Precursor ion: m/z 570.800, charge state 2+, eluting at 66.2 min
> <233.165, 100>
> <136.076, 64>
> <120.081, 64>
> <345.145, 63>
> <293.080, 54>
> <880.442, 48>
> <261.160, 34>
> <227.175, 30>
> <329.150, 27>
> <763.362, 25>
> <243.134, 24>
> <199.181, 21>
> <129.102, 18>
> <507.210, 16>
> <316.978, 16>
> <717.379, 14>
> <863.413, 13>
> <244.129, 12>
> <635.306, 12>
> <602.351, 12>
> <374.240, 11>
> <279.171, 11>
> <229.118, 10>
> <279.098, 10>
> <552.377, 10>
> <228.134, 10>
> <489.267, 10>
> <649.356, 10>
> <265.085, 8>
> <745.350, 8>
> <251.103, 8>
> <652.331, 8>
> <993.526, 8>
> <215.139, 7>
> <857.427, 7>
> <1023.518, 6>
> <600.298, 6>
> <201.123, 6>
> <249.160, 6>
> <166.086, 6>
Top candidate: FLYDLDKQV (99%)
PTMs: none
Elemental formula: C54H81N11O16
Bond coverage: 7 of 8
Protein: Rho family-interacting cell polarization regulator 1 (RIPOR1, Q6ZS17)
Protein's organism: Homo sapiens
Order not fixed by the main ion series: K7-Q8
Annotated peaks: 374.240 is y3; 489.267 is y4; 602.351 is y5; 717.379 is y6; 880.442 is y7; 993.526 is y8; 261.160 is b2; 652.331 is b5; 1023.518 is b8; 228.134 is y2-H2O; 229.118 is y2-NH3; 863.413 is y7-NH3; 233.165 is a2; 244.129 is internal DK; 251.103 is internal YD-CO; 279.098 is internal YD; 507.210 is internal YDLD; 120.081 is imm. F; 136.076 is imm. Y

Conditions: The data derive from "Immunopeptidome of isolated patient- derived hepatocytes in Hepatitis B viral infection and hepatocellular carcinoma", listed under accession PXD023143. Species: Homo sapiens. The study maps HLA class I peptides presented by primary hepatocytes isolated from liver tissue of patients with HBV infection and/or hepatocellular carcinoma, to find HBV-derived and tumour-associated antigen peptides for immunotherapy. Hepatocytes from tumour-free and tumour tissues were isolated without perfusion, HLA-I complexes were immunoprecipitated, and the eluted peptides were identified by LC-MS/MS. The sample: extract: HLA-I bound peptides (immunoprecipitation). Undigested sample; no protease applied. Acquisition: HCD on Orbitrap Fusion Lumos.